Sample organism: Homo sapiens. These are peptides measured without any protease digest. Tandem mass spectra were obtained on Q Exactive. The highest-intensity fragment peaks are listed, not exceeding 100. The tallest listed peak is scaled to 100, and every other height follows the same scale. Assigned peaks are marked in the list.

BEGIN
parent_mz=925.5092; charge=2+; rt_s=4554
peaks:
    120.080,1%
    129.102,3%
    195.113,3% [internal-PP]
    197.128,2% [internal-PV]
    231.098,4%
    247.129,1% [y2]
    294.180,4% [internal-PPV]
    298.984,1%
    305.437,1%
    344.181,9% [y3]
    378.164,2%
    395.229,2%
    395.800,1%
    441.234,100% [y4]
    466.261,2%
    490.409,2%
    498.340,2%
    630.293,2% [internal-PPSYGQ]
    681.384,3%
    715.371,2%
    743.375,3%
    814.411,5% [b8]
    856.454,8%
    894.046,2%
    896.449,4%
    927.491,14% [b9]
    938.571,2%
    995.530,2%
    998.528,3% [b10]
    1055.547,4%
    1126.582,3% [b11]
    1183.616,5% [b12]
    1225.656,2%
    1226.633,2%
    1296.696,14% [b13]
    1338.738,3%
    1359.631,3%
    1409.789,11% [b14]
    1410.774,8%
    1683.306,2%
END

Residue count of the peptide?
Peptide length = 18 residues.

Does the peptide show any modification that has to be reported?
No.

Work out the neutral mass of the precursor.
1849.004 Da = 2 × (m/z − 1.00728).

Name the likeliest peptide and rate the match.
APPSYGQLIAQGLIPPVE (prob. 99%)

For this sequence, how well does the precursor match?
Taking 925.5066 as the calculated m/z, the error equals +2.9 ppm.

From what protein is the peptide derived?
Low-density lipoprotein receptor-related protein 3 (LRP3, O75074), residues 549 to 566; number of other genes with the same peptide: 1.